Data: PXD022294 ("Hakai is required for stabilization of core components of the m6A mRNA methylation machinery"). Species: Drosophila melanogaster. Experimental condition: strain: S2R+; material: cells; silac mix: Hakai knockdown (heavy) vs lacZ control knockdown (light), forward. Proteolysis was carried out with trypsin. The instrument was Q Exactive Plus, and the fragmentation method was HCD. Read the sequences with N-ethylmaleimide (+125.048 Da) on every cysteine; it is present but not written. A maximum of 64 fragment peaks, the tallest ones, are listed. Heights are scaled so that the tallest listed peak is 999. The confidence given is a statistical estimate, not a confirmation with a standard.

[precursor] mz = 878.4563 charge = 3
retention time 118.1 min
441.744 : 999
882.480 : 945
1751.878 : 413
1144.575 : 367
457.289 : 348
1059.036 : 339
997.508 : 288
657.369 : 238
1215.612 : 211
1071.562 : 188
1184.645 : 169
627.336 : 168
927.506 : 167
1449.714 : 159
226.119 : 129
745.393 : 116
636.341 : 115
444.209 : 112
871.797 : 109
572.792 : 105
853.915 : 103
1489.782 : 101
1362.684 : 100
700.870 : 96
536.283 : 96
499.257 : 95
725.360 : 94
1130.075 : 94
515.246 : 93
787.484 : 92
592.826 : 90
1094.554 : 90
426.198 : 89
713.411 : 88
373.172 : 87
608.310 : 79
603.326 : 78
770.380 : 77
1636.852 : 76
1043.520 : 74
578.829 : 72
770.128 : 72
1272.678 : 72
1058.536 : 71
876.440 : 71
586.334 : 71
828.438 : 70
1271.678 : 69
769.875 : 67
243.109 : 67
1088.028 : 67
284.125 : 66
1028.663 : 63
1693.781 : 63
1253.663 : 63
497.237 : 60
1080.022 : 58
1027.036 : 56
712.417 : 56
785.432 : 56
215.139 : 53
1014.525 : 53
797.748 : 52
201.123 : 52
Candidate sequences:
- LEGRFPQVSGISFAFDPQAEPGKR 99%
Mods: none; Elemental formula: C119H181N33O35; Monoisotopic mass: 2632.3398 Da; Error: +2.8 ppm; Bond coverage: 15 of 23; From protein: Uncharacterized protein, isoform C (Dmel\CG11883, A8DY95); Protein positions: 590-613; Taxon: Drosophila melanogaster; Precursor neutral mass: 2632.347 Da
Peak annotations: 201.12 -> internal-IS | 215.14 -> a_2 | 226.12 -> internal-PQ | 284.13 -> internal-EPG | 426.20 -> internal-PQAE | 441.74 -> y_8^2+ | 457.29 -> y_4 | 499.26 -> y_9^2+ | 536.28 -> b_10^2+ | 572.79 -> y_10^2+ | 586.33 -> y_5 | 592.83 -> b_11^2+ | 603.33 -> b_5 | 608.31 -> y_11^2+ | 627.34 -> b_12-H2O^2+ | 636.34 -> b_12^2+ | 657.37 -> y_6 | 700.87 -> b_13-H2O^2+ | 725.36 -> y_13^2+ | 745.39 -> b_14^2+ | 785.43 -> y_7 | 797.75 -> y_22^3+ | 828.44 -> b_7 | 876.44 -> b_16^2+ | 882.48 -> y_8 | 927.51 -> b_8 | 997.51 -> y_9 | 1071.56 -> b_10 | 1144.58 -> y_10 | 1184.65 -> b_11 | 1215.61 -> y_11 | 1253.66 -> b_12-H2O | 1271.68 -> b_12 | 1272.68 -> b_12 isotope | 1362.68 -> y_12 | 1449.71 -> y_13 | 1489.78 -> b_14 | 1636.85 -> b_15 | 1751.88 -> b_16